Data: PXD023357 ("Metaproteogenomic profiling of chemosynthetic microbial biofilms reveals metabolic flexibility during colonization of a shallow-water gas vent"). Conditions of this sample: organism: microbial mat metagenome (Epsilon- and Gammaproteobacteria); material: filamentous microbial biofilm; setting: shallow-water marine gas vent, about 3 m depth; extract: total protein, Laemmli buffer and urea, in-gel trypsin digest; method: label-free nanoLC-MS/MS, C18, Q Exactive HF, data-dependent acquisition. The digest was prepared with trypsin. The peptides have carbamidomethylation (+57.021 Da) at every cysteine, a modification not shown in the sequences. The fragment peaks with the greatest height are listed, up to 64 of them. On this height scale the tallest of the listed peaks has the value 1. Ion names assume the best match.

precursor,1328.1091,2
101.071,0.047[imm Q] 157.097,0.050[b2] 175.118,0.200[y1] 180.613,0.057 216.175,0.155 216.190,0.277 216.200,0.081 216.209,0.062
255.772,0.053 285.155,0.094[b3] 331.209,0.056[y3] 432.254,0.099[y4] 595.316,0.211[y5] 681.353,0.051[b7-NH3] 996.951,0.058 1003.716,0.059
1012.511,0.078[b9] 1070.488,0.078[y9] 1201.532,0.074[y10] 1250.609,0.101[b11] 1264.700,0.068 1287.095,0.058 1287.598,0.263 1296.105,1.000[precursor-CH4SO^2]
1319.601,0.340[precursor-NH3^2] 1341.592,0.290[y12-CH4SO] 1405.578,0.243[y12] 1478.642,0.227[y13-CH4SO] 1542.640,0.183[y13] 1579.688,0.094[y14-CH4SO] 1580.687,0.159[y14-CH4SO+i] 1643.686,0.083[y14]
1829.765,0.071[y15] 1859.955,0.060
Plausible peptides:
- GVQLNSVQWTHGM(+15.99)MSCVEYTGVR: probable
- GVQLNSVQWTHGMM(+15.99)SCVEYTGVR: unlikely
Localization is not certain.
Modified residues: oxidation on M13; Formula: C112H175N33O36S3; Calculated mass: 2654.2040 Da; Error: -0.1 ppm; Matched intensity: 75%; Neutral mass: 2654.204 Da; Order not shown by the fragments: G1-V2, L4-Q8, G12-M13, S15-E18, G21-V22